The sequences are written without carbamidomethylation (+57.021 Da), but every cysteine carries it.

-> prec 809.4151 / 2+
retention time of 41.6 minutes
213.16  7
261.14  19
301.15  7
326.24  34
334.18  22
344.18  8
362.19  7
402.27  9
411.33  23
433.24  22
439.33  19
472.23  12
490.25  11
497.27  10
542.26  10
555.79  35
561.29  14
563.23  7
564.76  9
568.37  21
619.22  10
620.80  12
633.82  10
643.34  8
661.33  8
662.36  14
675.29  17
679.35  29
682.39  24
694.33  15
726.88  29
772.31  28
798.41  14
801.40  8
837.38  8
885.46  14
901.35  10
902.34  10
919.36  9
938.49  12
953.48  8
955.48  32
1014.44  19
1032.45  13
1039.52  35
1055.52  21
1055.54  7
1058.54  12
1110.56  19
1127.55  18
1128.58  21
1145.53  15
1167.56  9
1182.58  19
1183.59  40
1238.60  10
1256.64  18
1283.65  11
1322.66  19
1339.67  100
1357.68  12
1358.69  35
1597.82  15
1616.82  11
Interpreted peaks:
y(2)+ +IE	261.14
y(3)+ +T	362.19
y(4)+ +Q	490.25
y(5)+ +A	561.29
b(2)+ +VL	213.16
b(3)+ +L	326.24
b(4)+ +I	439.33
b(5)+ +E	568.37
b(7)+ +DD	798.41
b(8)+ +S	885.46
b(11)+ +ATA	1128.58
b(12)+ +Q	1256.64
b(13)+ +T	1357.68
y(3)-H2O+	344.18
y(4)-H2O+	472.23
y(10)-H2O+	1032.45
b(9)-H2O+	938.49
b(10)-H2O+	1039.52
b(11)-H2O+	1110.56
b(12)-H2O+	1238.60
b(13)-H2O+	1339.67
a(4)+	411.33
internal TAQ	301.15
First choice: VLLIEDDSATAQTIE (confident)
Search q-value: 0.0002
Cleavage: one end was not made by the enzyme
Order taken from the database: V1-L2, A9-T10, I14-E15

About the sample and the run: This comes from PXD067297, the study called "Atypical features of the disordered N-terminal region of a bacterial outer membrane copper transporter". The specimen is from Caulobacter vibrioides NA1000. Sample conditions: strain: NA1000; medium: PYE. Proteolytic enzyme: trypsin. Instrument of acquisition: timsTOF Pro.